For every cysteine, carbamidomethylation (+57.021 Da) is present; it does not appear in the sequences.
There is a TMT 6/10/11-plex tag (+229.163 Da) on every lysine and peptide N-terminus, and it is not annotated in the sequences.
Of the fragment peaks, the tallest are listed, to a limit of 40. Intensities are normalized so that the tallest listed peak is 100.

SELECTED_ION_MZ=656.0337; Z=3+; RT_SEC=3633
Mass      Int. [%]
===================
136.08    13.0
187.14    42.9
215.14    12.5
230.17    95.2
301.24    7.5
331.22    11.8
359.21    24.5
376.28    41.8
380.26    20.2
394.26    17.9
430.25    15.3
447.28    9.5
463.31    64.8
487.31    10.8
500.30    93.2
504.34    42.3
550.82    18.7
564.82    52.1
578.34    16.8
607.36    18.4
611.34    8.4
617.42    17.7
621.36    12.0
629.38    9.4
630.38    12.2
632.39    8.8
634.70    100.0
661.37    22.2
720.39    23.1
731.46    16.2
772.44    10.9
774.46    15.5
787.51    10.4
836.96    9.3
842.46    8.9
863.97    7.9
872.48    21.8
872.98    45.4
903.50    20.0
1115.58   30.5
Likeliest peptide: EAKPDELM(ox)DSK
Estimated confidence: 0.90
Other contenders: EAKPEDLM(ox)DSK (confidence 0.05)
The fragments do not clearly separate these candidates.
Modifications: oxidation on M8; Molecular formula: C76[13C]12H147N16[15N]3O28S; Matched intensity: 62%; Backbone bonds with an ion: 9 of 10; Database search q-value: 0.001; Protein match: Vesicle-associated membrane protein-associated protein A (Vapa, Q9WV55); Protein positions: 115-125; Observed mass: 1965.079 Da; Stretches of unproven order: P4-D5
Peak identities (top candidate): 230.17 -> tag ion, 331.22 -> a1, 359.21 -> b1, 376.28 -> y1, 394.26 -> b3^2, 430.25 -> b2, 463.31 -> y2, 500.30 -> b5^2, 564.82 -> b6^2, 578.34 -> y3, 621.36 -> b7^2, 634.70 -> prec-CH4SO^3, 661.37 -> y4-CH4SO, 774.46 -> y5-CH4SO, 787.51 -> b3, 903.50 -> y6-CH4SO, 1115.58 -> y8-CH4SO

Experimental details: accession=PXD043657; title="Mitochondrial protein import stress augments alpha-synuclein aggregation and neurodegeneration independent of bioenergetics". The biological source of the sample is Mus musculus. Sample conditions: material: spinal cord, Triton X-100 insoluble fraction; extract: 0.5% Triton X-100 insoluble fraction. Peptides were produced with trypsin as the protease. MS instrument: Orbitrap Fusion Lumos.